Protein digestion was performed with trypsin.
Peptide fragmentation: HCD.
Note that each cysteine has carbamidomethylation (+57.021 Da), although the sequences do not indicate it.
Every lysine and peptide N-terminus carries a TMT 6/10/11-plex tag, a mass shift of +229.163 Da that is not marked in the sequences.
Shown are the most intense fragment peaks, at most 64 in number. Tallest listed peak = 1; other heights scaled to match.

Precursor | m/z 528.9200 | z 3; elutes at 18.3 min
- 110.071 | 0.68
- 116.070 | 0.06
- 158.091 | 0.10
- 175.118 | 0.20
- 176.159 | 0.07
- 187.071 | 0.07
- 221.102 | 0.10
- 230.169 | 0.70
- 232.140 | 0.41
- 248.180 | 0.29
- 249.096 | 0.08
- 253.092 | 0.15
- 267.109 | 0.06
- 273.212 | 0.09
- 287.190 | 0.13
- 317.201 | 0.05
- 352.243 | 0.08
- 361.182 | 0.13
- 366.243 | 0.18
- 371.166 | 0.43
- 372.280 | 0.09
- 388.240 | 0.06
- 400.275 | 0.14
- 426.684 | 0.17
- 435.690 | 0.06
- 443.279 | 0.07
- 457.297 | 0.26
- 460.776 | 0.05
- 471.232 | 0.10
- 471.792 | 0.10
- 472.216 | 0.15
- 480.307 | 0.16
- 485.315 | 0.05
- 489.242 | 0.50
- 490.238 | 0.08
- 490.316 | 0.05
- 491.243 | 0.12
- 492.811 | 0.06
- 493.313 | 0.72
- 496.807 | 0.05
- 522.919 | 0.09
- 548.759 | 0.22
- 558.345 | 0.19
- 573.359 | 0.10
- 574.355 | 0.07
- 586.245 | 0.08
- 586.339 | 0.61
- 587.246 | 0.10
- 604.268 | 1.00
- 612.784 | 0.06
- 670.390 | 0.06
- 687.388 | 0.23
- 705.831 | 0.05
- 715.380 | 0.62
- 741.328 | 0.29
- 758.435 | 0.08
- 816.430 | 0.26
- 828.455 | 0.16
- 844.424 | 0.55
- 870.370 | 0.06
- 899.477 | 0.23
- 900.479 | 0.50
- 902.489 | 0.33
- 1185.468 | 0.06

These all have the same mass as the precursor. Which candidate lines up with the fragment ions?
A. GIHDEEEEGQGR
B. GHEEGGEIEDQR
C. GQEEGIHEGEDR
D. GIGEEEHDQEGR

Chosen: D (GIGEEEHDQEGR).

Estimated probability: 0.99
Fragment ions: {"imm. H": 110.071, "y1-NH3": 158.091, "y1": 175.118, "int GE": 187.071, "tag ion": 230.169, "y2": 232.140, "int EH-H2O": 249.096, "int HD": 253.092, "int EH": 267.109, "b1": 287.190, "y3": 361.182, "y6++": 371.166, "a2": 372.280, "b2": 400.275, "y7-H2O++": 426.684, "y7++": 435.690, "b3": 457.297, "y4-H2O": 471.232, "y4-NH3": 472.216, "y4": 489.242, "b7++": 491.243, "p-H2O+++": 522.919, "b8++": 548.759, "a4": 558.345, "b4": 586.339, "y5-NH3": 587.246, "y5": 604.268, "b9++": 612.784, "a5": 687.388, "b11++": 705.831, "b5": 715.380, "y6": 741.328, "a6": 816.430, "b6": 844.424, "y7": 870.370, "y10": 1185.468}